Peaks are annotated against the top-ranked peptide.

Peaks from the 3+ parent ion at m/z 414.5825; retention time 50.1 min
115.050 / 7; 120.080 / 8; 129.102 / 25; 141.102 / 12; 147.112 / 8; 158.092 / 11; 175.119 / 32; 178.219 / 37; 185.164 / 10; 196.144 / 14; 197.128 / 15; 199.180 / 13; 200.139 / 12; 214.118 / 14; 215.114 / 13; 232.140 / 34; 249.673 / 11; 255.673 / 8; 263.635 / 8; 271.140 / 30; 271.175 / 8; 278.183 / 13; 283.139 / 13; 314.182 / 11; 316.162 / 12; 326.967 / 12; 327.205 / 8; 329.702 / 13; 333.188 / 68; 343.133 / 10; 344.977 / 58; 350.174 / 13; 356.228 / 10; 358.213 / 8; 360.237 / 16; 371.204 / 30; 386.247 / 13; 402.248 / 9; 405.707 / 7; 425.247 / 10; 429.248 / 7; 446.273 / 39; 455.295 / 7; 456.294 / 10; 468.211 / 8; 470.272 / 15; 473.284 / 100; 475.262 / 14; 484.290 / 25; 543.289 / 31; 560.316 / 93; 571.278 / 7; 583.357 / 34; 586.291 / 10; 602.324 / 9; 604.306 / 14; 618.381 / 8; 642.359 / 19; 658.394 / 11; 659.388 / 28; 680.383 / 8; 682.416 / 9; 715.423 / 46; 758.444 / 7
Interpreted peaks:
- y1, 175.12
- y2, 232.14
- y3, 333.19
- y4, 446.27
- y5, 560.32
- y6, 659.39
- y7, 758.44
- b3, 371.20
- b4, 484.29
- b5, 583.36
- b6, 682.42
- y1-NH3, 158.09
- y2-NH3, 215.11
- y3-NH3, 316.16
- y4-NH3, 429.25
- y5-NH3, 543.29
- y6-NH3, 642.36
- a4, 456.29
- VN internal, 214.12
- VNL internal, 327.21
- K(gg)I internal, 356.23
- K(gg)IV internal, 455.30
Proposed sequence: AGK(gg)IVVNLTGR
Match probability: 99%
Precursor error: +0.4 ppm
Share of listed intensity explained: 44%
Bond coverage: 8 of 10
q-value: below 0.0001
Species: Homo sapiens
Precursor neutral mass: 1240.726 Da
Order not fixed by the main ion series: A1-K3

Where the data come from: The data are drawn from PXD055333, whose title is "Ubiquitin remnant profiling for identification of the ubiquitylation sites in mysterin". Species: Homo sapiens. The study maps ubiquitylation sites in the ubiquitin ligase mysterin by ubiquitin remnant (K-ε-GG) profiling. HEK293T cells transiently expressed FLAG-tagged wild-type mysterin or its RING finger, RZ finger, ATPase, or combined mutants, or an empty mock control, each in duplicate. Digestion enzyme: trypsin. Mass spectrometer Orbitrap Fusion Lumos, fragmentation HCD.